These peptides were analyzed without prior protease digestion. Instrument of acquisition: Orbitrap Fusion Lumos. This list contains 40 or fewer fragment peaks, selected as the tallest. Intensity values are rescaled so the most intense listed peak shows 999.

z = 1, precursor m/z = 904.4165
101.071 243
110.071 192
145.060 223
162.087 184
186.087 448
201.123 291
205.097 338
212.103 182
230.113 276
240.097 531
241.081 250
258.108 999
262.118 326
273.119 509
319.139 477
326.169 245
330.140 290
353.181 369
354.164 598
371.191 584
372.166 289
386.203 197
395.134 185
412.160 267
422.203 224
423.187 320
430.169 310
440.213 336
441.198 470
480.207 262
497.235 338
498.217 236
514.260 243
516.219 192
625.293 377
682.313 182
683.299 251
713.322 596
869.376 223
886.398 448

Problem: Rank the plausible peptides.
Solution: QELSGQGW - 99%

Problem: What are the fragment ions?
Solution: a1+ = 101.071 | int(SG) = 145.060 | int(GQ) = 186.087 | int(LS) = 201.123 | y1+ = 205.097 | a2+ = 230.113 | b2+ = 258.108 | y2+ = 262.118 | int(SGQ) = 273.119 | int(SGQG) = 330.140 | b3+ = 371.191 | y3-H2O+ = 372.166 | int(LSGQ) = 386.203 | y4-NH3+ = 430.169 | b4-H2O+ = 440.213 | b4-NH3+ = 441.198 | b5-H2O+ = 497.235 | b5-NH3+ = 498.217 | y5-H2O+ = 516.219 | b6-H2O+ = 625.293 | b7-H2O+ = 682.313 | b7-NH3+ = 683.299 | prec-H2O+ = 886.398

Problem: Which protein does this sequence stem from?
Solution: Kinesin-like protein KIFC1 (KIFC1, Q9BW19), residues 446 to 453.

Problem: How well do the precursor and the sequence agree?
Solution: The deviation from the calculated m/z of 904.4159 is +0.6 ppm.